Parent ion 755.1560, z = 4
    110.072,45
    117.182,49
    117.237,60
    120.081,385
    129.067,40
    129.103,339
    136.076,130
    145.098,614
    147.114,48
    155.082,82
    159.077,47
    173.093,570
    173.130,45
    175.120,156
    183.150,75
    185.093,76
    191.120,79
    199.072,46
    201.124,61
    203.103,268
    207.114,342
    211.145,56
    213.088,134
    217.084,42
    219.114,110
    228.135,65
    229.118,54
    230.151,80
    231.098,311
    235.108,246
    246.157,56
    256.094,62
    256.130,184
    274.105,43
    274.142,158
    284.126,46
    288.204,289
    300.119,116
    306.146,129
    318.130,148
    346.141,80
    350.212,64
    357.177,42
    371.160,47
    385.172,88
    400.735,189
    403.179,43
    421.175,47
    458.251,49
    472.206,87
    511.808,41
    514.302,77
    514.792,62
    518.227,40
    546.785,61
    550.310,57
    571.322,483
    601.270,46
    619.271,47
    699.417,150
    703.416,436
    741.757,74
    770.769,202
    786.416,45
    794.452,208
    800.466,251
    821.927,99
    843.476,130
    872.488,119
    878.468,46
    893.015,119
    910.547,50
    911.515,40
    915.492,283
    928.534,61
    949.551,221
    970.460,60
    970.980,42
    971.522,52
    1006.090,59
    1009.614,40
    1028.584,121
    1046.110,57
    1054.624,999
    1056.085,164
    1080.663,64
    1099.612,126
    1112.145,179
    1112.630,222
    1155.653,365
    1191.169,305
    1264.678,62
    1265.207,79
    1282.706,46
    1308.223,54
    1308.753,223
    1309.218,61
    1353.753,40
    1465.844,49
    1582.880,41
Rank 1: TATESFASDPILYRPVAVALDTKGPEIR
Estimated probability: 99%
PTMs: none
Mass error: +2.6 ppm
Share of listed intensity explained: 81%
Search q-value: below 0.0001
Protein's organism: Homo sapiens
Order not shown by the fragments: T1-A2, Y13-R14, P15-V18, P25-E26
Assigned peaks: 120.081 -> imm(F), 136.076 -> imm(Y), 145.098 -> a2, 155.082 -> b2-H2O, 159.077 -> int(AS), 173.093 -> b2, 175.120 -> y1, 183.150 -> int(PI-CO), 185.093 -> int(DP-CO), 191.120 -> int(FA-CO), 199.072 -> int(ES-H2O), 201.124 -> int(LD-CO), 203.103 -> int(TE-CO), 207.114 -> int(SF-CO), 211.145 -> int(PI), 213.088 -> int(DP), 217.084 -> int(ES), 219.114 -> int(FA), 229.118 -> int(LD), 230.151 -> int(TK), 231.098 -> int(TE), 235.108 -> int(SF), 256.094 -> int(ASD-H2O), 256.130 -> b3-H2O, 274.105 -> int(ASD), 274.142 -> b3, 284.126 -> int(GPE), 288.204 -> y2, 300.119 -> int(SDP), 306.146 -> int(SFA), 318.130 -> int(TES), 350.212 -> y6++, 371.160 -> int(ASDP), 385.172 -> b4-H2O, 400.735 -> y7++, 403.179 -> b4, 421.175 -> int(FASD), 458.251 -> y8++, 472.206 -> b5-H2O, 514.302 -> y4, 514.792 -> y9++, 550.310 -> y10++, 571.322 -> y5, 619.271 -> b6-H2O, 699.417 -> y6, 703.416 -> y19+++, 741.757 -> y20+++, 770.769 -> y21+++, 794.452 -> y22+++, 800.466 -> y7, 843.476 -> y23+++, 872.488 -> y24+++, 893.015 -> y16++, 915.492 -> y8, 949.551 -> y17++, 1006.090 -> y18++, 1028.584 -> y9, 1046.110 -> y19-NH3++, 1054.624 -> y19++, 1099.612 -> y10, 1112.145 -> y20++, 1155.653 -> y21++, 1191.169 -> y22++, 1308.223 -> y24++, 1465.844 -> y14

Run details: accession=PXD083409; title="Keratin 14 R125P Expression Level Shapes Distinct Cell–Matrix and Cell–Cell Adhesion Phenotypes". Taxonomy: Homo sapiens. The sample: material: integrin adhesion complexes from keratinocytes; time: 72 h culture; extract: DTBP-crosslinked integrin adhesion complex isolation, in-gel trypsin digestion. Cleavage enzyme: trypsin. The spectra were recorded on Q Exactive HF.